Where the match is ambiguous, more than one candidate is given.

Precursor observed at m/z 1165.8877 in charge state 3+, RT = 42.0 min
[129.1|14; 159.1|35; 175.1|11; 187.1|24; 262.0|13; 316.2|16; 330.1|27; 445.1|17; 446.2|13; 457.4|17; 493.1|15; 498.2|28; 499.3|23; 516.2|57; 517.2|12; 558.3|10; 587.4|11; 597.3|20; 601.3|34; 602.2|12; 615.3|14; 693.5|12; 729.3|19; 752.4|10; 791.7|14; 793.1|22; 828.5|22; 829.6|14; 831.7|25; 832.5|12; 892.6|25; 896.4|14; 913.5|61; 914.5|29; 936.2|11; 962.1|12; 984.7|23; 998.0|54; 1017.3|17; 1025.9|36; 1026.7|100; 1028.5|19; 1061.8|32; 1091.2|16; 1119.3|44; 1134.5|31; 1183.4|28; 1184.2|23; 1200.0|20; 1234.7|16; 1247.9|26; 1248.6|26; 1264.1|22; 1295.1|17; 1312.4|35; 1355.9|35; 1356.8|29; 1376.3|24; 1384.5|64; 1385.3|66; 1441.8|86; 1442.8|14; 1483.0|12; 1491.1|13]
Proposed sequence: SVEEAVNGSEEENAGPLQAEAGSQQAPSKPLESR (99%)
Modifications: none
Share of listed intensity explained: 45%
Backbone bonds with an ion: 19 of 33
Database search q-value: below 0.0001
From protein: MRN complex-interacting protein (Mrnip, Q9D1F5)
Measured neutral mass: 3494.641 Da
Assignments:
ion	m/z
a2+	159.1
y1+	175.1
b2+	187.1
y2+	262.0
b3+	316.2
b4+	445.1
y8++	457.4
b5-H2O+	498.2
b5+	516.2
b5+ isotope	517.2
a6+	587.4
b6-H2O+	597.3
y5+	601.3
y5+ isotope	602.2
b6+	615.3
y6+ or b7+	729.3
y15++	793.1
y16++	828.5
y17++	892.6
y8-NH3+	896.4
y8+	913.5
y8+ isotope	914.5
y9+	984.7
y20++	1025.9
y21++	1061.8
y23++	1183.4
y24++	1247.9
y25++	1312.4
y26++	1355.9
y29++	1491.1

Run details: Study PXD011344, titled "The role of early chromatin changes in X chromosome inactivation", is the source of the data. Sample: Mus musculus. Sample details: strain: TX1072 female embryonic stem cell line or derived clone; material: embryonic stem cell nuclear extract; extract: anti-FLAG immunoprecipitation, on-bead digest. The proteins underwent trypsin digestion. Spectra from Orbitrap Fusion, fragmentation method HCD. Fragment masses are of low resolution, good to about 0.5 m/z.